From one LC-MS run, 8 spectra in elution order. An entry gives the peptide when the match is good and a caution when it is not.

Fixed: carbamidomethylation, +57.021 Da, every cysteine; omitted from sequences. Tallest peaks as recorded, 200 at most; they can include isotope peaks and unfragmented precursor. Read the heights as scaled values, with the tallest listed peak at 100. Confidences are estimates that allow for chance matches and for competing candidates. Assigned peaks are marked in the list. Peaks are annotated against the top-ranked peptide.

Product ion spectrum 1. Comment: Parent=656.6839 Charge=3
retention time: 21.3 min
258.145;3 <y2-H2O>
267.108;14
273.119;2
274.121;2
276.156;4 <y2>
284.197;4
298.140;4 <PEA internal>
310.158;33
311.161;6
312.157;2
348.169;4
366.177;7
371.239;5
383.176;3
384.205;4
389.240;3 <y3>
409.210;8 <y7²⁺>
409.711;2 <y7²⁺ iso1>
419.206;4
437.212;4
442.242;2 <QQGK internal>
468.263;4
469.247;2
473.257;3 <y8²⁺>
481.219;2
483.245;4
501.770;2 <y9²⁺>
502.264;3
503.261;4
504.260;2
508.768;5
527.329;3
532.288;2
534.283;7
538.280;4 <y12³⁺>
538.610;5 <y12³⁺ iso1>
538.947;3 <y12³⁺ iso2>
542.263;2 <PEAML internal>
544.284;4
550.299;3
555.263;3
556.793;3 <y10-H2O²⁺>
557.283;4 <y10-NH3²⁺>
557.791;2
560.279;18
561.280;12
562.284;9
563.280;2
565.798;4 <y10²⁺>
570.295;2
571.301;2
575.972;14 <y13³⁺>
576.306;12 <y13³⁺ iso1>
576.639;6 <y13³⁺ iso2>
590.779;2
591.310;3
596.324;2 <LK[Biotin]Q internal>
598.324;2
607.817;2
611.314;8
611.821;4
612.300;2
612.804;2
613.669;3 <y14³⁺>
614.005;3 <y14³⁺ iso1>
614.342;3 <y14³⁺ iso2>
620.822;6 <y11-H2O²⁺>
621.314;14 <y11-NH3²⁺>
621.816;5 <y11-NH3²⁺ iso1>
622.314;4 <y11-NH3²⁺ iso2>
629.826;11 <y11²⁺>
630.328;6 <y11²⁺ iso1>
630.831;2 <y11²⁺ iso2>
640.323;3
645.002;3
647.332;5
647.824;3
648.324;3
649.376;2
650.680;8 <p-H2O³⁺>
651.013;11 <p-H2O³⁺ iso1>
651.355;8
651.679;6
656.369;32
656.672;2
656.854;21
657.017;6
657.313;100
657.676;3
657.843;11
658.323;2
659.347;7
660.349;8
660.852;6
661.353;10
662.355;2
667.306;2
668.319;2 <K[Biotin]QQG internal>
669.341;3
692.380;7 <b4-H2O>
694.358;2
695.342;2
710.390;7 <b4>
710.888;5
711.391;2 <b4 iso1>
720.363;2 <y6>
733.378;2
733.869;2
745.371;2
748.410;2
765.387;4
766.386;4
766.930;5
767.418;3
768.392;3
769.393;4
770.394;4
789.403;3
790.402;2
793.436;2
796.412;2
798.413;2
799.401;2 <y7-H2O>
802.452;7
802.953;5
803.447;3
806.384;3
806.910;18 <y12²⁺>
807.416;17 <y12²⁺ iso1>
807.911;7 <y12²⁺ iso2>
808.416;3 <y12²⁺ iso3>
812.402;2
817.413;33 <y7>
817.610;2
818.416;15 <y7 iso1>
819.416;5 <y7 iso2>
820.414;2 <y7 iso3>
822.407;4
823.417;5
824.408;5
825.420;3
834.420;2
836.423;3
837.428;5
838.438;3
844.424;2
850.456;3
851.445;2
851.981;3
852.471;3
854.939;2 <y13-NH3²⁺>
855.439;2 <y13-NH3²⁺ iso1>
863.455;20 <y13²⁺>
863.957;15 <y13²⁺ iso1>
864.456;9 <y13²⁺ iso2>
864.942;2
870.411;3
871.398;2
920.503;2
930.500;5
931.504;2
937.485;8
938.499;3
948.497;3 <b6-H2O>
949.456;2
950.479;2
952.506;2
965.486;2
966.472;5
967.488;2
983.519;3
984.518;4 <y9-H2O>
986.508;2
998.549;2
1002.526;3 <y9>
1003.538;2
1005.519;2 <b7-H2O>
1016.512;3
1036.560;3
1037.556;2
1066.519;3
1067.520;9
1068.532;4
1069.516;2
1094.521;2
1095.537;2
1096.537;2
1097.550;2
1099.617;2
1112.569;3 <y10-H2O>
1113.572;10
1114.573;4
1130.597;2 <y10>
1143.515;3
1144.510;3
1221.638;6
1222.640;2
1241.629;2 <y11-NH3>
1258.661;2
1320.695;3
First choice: EILK[Biotin]QQGKPEAMLEK
Match confidence: 45%
Could also be: ELLK[Biotin]QQGKPEAMLEK - 45%
I/L variants: identical fragment masses.

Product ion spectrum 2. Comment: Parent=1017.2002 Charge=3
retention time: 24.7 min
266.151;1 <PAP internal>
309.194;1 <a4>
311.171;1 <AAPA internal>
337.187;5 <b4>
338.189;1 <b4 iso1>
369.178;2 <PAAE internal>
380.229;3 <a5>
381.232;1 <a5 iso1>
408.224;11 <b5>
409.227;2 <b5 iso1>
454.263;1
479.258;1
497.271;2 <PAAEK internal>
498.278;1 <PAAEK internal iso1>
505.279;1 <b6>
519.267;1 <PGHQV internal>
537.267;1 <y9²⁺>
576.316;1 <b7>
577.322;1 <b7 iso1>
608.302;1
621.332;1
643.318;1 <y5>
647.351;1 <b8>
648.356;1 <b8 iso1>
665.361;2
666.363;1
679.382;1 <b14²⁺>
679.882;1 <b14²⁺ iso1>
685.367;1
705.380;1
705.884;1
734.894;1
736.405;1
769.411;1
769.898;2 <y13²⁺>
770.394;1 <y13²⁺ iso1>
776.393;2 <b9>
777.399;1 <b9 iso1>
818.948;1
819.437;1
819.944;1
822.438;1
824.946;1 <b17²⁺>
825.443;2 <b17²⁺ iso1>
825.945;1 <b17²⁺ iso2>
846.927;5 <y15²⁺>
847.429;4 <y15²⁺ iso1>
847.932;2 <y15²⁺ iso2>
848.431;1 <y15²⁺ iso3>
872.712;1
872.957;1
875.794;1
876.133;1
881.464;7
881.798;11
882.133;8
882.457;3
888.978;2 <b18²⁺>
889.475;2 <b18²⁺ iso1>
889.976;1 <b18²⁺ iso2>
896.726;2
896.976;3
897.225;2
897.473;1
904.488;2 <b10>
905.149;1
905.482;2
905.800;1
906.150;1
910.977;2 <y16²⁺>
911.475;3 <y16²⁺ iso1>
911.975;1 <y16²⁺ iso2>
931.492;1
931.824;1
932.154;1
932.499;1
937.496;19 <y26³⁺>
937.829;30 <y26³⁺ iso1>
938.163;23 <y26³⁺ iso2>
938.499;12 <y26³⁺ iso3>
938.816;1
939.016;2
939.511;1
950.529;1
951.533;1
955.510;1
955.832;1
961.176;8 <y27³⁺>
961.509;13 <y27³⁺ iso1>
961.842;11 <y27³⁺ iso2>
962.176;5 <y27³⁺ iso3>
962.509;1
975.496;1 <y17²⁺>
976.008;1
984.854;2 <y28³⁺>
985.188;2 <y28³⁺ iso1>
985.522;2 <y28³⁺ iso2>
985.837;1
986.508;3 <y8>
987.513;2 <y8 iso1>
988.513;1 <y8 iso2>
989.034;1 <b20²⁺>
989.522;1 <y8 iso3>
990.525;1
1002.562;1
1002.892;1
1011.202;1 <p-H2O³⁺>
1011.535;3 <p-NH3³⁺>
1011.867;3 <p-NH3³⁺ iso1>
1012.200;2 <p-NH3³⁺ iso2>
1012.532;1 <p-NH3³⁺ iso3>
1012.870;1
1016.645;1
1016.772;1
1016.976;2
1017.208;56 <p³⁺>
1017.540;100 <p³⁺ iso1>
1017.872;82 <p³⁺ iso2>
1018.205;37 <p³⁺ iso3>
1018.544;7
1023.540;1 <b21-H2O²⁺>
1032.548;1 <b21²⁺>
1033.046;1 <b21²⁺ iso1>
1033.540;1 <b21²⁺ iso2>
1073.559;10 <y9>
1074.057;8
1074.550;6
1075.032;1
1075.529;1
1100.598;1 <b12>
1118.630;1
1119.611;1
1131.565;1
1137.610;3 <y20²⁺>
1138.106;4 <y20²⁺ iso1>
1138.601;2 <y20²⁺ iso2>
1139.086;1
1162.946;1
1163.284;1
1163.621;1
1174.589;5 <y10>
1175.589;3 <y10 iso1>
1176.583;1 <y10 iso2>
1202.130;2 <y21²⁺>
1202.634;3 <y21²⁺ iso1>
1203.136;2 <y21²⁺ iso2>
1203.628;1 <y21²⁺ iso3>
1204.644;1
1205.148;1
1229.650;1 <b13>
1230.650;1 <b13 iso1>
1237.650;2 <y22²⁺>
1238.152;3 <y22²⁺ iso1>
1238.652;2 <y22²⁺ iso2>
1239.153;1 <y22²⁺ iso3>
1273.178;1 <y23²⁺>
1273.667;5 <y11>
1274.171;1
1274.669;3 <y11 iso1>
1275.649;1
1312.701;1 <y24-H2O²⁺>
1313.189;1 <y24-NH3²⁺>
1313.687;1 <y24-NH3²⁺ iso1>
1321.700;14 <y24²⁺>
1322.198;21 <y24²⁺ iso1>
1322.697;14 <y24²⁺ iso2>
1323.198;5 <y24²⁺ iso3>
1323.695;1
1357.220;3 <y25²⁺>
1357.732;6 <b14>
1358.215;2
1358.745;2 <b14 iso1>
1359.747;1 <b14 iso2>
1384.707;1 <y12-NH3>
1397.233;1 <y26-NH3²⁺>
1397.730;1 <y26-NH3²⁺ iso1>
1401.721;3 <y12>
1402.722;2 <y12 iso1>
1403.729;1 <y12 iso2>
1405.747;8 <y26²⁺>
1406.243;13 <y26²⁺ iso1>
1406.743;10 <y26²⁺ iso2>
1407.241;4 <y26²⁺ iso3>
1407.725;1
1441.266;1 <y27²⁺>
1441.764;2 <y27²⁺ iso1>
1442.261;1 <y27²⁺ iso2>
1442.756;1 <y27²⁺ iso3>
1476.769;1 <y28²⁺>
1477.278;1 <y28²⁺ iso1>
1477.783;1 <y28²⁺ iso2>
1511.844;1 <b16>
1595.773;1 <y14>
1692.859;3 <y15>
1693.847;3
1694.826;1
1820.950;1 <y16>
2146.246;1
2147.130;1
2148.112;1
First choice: PAAPAPAAEKPVEKPGHQVTSPFVGTFYR
Match confidence: 99%
Could also be: none

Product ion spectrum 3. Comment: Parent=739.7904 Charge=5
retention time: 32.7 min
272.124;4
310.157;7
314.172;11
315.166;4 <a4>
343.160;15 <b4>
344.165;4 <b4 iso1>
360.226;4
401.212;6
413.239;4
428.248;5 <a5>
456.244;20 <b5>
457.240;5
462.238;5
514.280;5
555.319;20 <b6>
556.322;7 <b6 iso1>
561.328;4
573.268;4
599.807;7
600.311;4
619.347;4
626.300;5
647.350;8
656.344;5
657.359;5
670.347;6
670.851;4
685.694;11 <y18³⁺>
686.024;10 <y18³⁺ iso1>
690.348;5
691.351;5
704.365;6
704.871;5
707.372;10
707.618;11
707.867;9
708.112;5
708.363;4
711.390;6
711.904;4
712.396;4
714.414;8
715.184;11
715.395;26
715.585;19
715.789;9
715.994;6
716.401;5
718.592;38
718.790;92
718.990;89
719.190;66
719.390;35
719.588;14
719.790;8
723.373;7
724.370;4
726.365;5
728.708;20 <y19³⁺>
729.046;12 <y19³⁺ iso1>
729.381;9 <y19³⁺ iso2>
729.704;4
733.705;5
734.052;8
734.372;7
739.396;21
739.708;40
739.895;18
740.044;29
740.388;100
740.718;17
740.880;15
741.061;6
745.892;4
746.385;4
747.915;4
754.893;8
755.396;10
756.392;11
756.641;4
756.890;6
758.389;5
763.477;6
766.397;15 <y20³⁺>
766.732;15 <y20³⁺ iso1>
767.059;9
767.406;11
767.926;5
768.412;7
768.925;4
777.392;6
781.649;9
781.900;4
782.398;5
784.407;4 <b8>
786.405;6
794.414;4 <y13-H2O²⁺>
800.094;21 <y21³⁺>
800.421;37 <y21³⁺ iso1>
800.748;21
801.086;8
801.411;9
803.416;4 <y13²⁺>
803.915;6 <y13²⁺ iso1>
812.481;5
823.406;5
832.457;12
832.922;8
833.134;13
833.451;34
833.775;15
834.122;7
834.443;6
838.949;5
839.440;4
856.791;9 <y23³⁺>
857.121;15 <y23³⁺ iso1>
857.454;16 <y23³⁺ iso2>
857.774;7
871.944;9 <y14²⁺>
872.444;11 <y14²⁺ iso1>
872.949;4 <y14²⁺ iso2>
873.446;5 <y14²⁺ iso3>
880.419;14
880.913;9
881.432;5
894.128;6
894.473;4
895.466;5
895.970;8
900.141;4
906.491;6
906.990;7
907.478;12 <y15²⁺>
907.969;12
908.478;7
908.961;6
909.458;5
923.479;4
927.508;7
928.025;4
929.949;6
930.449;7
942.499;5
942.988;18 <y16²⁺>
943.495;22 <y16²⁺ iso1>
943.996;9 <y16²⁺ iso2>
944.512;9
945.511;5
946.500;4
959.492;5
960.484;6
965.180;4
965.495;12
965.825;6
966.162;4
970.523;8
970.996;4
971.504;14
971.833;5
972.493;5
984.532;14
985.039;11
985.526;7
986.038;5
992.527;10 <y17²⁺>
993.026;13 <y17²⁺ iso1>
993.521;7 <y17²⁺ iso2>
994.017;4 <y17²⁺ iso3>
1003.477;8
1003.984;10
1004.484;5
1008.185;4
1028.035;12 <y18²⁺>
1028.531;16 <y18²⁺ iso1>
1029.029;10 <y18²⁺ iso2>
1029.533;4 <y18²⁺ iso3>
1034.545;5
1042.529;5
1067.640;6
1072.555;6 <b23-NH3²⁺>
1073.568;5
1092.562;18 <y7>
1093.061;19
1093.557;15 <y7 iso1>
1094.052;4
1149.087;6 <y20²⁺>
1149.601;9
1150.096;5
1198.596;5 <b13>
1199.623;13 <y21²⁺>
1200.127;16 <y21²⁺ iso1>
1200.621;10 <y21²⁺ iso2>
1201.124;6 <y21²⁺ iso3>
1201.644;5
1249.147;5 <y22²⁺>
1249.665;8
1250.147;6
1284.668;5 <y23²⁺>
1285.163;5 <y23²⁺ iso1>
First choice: AAAELVTQGGTQAVTLEAVAAHAGVTKGGLQHHFK[Biotin]
Match confidence: 25%
Could also be: AAAELVTQGGTQAVTLEAVAAHAGVTK[Biotin]GGLQHHFK - 10%
Too few site-determining ions to place the modification firmly.

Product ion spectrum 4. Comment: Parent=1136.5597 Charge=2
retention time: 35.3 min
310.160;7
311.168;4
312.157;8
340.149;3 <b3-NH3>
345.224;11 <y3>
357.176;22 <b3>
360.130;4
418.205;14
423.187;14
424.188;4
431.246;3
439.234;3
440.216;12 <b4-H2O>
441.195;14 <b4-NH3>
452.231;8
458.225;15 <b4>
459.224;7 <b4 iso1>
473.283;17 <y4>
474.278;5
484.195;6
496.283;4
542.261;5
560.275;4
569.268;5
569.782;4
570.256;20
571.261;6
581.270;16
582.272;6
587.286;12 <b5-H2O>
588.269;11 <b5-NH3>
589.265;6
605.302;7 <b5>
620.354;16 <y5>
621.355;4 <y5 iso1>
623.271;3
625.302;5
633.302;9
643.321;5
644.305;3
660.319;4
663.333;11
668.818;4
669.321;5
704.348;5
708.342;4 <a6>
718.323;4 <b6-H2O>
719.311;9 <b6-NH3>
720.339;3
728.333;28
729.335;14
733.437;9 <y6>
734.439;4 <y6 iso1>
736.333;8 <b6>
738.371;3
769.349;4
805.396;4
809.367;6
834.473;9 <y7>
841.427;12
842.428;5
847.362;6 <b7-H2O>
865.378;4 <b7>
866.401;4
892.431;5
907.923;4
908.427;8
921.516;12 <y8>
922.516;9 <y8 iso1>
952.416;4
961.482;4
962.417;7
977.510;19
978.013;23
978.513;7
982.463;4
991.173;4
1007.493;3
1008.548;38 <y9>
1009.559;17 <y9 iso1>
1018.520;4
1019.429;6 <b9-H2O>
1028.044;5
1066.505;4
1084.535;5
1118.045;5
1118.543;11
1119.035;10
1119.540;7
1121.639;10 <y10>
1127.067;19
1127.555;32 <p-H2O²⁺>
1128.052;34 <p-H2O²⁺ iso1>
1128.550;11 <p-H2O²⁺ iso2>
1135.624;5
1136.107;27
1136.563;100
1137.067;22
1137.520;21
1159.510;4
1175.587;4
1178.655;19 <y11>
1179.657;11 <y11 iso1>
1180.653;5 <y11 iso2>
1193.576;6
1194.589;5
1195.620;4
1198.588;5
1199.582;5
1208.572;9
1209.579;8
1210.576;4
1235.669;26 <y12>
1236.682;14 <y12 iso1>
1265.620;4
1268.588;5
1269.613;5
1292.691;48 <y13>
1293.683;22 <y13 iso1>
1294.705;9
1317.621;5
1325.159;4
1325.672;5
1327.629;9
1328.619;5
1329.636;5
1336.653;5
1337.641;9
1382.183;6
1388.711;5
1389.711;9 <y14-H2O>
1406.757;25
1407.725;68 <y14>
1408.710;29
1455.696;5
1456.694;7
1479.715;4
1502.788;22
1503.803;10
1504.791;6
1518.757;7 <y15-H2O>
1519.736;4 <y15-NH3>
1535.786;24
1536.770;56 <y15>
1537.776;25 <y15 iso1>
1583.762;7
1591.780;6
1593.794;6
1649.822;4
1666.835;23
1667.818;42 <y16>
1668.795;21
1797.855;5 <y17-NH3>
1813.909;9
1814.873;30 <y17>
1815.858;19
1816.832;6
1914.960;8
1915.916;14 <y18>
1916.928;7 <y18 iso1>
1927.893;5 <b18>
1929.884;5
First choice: QDLTFMEN[Deamidated]GGGLSSTLFQVAR
Match confidence: 90%
Could also be: none

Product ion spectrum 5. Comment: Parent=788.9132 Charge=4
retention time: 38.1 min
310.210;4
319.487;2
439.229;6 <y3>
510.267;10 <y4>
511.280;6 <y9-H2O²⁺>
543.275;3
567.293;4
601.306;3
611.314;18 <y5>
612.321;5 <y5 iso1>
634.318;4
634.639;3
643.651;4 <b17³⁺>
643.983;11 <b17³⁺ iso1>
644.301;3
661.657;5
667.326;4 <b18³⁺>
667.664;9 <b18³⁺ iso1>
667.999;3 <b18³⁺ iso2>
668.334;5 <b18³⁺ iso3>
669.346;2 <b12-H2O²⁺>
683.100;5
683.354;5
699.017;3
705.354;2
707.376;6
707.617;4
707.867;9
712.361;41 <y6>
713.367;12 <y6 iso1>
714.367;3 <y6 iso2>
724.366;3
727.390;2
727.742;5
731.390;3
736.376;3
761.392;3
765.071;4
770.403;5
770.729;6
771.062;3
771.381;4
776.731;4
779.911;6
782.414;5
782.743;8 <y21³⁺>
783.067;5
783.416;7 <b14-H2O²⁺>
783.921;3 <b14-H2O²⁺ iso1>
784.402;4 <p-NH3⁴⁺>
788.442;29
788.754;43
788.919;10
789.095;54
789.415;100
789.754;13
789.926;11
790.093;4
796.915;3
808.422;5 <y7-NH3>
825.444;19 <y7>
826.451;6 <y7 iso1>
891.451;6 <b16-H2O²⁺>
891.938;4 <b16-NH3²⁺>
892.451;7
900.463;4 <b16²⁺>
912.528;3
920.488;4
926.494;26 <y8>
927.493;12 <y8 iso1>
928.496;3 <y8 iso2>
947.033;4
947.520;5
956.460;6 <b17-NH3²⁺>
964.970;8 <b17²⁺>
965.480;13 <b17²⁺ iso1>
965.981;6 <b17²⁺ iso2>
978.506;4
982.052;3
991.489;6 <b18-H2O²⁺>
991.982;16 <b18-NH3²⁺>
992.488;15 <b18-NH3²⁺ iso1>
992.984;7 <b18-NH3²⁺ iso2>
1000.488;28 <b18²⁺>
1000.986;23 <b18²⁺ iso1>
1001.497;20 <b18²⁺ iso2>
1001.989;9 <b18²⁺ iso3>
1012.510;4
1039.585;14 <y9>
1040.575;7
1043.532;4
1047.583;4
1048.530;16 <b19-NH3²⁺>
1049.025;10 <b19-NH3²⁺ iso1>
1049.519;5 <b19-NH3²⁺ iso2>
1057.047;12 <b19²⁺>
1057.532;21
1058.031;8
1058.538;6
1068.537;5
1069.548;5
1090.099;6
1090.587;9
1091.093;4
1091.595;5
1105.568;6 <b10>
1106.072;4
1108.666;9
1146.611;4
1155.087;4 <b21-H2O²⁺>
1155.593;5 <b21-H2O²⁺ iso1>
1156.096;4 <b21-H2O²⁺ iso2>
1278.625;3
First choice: QLKEHGLSPDHIDITDEALLTLTTAYTR via the M+1 peak
Match confidence: 90%
Could also be: none

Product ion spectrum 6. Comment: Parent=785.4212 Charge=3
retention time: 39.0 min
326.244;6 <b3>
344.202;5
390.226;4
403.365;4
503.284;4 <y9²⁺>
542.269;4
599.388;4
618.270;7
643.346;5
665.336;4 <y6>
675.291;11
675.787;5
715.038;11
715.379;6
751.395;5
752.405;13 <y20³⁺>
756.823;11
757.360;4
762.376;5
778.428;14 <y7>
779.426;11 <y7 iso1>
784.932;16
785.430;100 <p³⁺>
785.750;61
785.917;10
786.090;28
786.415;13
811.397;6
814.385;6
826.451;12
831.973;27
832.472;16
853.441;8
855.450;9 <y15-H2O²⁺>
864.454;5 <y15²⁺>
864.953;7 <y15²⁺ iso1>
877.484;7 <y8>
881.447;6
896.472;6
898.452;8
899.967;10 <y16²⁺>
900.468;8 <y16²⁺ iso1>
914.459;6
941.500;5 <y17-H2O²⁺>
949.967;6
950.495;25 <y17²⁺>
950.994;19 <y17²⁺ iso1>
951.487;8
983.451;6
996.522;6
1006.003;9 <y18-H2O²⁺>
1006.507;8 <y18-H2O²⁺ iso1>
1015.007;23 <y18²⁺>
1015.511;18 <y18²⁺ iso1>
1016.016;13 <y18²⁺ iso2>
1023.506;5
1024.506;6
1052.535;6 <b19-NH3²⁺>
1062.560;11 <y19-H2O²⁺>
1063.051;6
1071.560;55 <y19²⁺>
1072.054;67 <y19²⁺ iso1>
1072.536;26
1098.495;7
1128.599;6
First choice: VILETALLTDEEKVIACSLSK with a sodium ion in place of a proton (+21.982 Da) (unlocalised)
Match confidence: 40%
Could also be: none

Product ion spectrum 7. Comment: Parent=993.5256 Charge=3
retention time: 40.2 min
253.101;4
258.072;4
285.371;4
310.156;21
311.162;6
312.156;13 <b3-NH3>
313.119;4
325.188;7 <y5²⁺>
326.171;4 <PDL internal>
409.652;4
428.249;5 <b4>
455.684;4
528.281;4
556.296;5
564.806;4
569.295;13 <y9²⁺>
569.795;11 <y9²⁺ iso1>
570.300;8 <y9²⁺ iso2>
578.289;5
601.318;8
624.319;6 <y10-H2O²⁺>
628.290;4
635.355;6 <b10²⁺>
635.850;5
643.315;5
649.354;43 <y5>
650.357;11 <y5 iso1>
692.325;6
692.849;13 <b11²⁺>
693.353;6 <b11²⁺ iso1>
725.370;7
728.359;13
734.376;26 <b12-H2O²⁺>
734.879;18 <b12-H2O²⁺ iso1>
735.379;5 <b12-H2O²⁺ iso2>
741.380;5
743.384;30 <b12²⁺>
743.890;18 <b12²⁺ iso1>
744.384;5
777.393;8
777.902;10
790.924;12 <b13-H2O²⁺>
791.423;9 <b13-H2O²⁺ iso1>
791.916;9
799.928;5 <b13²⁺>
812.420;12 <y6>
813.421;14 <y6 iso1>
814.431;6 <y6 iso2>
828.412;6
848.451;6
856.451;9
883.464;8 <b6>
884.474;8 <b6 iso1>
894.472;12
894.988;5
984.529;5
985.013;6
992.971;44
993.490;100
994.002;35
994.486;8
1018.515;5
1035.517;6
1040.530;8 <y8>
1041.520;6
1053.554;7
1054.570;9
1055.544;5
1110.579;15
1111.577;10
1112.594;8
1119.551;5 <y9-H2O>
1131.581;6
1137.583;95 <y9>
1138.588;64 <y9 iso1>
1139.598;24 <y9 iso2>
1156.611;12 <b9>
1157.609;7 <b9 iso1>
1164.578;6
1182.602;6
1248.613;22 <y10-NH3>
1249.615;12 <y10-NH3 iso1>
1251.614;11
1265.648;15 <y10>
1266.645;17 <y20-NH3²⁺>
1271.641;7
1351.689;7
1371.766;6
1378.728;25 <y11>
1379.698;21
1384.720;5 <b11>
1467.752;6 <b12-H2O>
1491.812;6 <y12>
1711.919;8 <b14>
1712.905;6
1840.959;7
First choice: AKEVTK[Biotin]SSVLDTILQPDLYPELYK via the M+2 peak
Match confidence: 75%
Could also be: none

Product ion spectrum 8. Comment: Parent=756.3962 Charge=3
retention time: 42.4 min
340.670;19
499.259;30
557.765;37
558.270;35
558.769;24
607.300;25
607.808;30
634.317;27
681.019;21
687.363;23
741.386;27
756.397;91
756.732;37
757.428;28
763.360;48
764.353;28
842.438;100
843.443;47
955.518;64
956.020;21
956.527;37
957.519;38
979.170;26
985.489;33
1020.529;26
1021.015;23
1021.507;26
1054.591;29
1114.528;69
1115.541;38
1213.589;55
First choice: no reliable match

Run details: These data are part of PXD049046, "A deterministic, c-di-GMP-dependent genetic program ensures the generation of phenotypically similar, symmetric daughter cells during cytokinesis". Species of origin: Myxococcus xanthus. The sample: material: cells; treatment: biotin 100 µM and cephalexin 35 µg/ml; time: 4 h; medium: 1% CTT liquid medium; extract: streptavidin enrichment of biotinylated proteins, on-bead tryptic digest. Proteins were cut into peptides with trypsin. These are HCD spectra acquired on Orbitrap Exploris 480.